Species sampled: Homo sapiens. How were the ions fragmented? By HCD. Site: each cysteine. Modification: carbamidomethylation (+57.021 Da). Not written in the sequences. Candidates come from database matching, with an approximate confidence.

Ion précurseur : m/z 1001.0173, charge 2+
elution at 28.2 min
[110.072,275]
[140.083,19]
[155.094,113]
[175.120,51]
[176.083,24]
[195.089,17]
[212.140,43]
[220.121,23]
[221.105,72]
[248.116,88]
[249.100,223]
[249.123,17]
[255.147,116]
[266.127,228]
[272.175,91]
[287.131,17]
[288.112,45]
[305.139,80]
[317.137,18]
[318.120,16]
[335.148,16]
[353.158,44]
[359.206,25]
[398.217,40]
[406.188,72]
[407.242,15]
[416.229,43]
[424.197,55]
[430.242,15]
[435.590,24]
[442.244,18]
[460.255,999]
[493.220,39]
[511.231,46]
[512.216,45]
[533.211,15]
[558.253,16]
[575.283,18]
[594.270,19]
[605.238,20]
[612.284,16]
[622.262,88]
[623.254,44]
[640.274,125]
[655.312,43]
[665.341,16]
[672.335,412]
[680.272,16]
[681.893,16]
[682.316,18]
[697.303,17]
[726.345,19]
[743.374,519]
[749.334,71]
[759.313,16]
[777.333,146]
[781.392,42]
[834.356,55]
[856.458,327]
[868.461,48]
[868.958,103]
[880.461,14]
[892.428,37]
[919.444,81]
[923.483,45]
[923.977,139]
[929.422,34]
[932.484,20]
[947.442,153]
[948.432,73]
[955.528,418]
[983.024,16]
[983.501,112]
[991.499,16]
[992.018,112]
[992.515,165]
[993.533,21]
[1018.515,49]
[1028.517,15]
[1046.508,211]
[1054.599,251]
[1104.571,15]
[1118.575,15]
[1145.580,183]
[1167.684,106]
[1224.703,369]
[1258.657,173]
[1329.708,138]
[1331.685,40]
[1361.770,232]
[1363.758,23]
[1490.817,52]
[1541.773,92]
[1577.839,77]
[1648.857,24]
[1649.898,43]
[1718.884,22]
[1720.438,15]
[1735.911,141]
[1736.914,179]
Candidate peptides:
- HQSASEHGLVVIAPDTSPR - 99%
Mass error: +6.2 ppm | Matched intensity: 84% | Backbone bonds with an ion: 18 of 18 | Protein match: S-formylglutathione hydrolase (ESD, P10768) | Taxon: Homo sapiens | Precursor neutral mass: 2000.020 Da | Order taken from the database: none
Peak assignments: 460.255 is y4 | 743.374 is y7 | 955.528 is y9 | 672.335 is y6 | 1224.703 is y12 | 856.458 is y8 | 110.072 is immonium H | 1054.599 is y10 | 1361.770 is y13 | 266.127 is b2 | 249.100 is b2-NH3 | 1046.508 is b10 | 1145.580 is b11 | 1736.914 is y17 M+1 | 1258.657 is b12 | 992.515 is precursor-NH3^2+ | 947.442 is b9 | 777.333 is b7 | 1735.911 is y17 | 923.977 is y18-NH3^2+ | 1329.708 is b13 | 640.274 is b6 | 255.147 is y2-NH3 | 992.018 is precursor-H2O^2+ | 1167.684 is y11 | 1541.773 is b15 | 272.175 is y2 | 248.116 is b2-H2O | 622.262 is b6-H2O | 919.444 is a9 | 1577.839 is y15 | 406.188 is b4-H2O | 749.334 is a7 | 834.356 is b8 | 424.197 is b4 | 1490.817 is y14 | 175.120 is y1 | 1018.515 is a10 | 868.461 is y17^2+ | 511.231 is b5 | 923.483 is y18-H2O^2+ | 353.158 is b3 | 655.312 is y6-NH3 | 493.220 is b5-H2O | 929.422 is b9-H2O | 359.206 is y3 | 1718.884 is y17-NH3 | 932.484 is y18^2+ | 726.345 is y7-NH3 | 575.283 is y5 | 442.244 is y4-H2O | 195.089 is int. HG | 558.253 is y5-NH3 | 335.148 is b3-H2O | 407.242 is int. HGLV